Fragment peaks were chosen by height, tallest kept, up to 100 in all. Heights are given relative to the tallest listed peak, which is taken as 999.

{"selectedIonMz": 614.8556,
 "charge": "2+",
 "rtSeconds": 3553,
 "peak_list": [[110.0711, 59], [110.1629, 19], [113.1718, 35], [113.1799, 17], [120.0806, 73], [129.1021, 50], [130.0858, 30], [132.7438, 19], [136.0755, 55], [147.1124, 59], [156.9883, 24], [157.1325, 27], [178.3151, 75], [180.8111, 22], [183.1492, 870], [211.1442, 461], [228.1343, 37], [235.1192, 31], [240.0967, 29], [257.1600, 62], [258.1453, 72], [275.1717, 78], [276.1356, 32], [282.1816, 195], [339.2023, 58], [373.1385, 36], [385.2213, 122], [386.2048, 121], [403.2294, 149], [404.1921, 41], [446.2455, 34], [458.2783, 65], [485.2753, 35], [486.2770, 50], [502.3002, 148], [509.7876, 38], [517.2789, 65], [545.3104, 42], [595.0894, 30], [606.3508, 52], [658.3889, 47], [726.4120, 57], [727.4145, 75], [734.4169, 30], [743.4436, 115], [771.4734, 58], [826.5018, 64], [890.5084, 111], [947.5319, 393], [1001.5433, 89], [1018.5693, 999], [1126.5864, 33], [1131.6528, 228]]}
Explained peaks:
- imm. F, 120.0806
- y1-H2O, 129.1021
- y1-NH3, 130.0858
- y1, 147.1124
- a2, 183.1492
- b2, 211.1442
- internal-VQ, 228.1343
- y2-H2O, 257.1600
- y2-NH3, 258.1453
- y2, 275.1717
- internal-FQ, 276.1356
- b3, 282.1816
- b4, 339.2023
- y3-H2O, 385.2213
- y3-NH3, 386.2048
- y3, 403.2294
- internal-AGFQ, 404.1921
- y4-NH3, 485.2753
- y4, 502.3002
- y9(2+), 509.7876
- y6-NH3, 726.4120
- b7, 727.4145
- y6, 743.4436
- y7, 890.5084
- y8, 947.5319
- y9-NH3, 1001.5433
- y9, 1018.5693
- y10, 1131.6528
Peptide call: PLAGFQLVQQK
ID confidence: secure
Could also be: none
Calculated monoisotopic mass: 1227.6976 Da | Share of listed intensity explained: 83% | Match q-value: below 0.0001 | Order taken from the database: Q6-L7

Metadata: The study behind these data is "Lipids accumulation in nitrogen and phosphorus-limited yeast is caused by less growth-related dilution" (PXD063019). Species in the dataset: Yarrowia lipolytica and Rhodotorula toruloides. Experimental condition: strain: IFO0880; material: cells; method: label-free data-dependent acquisition, Orbitrap Fusion Lumos. The proteins had been digested by trypsin. Dissociation method: HCD.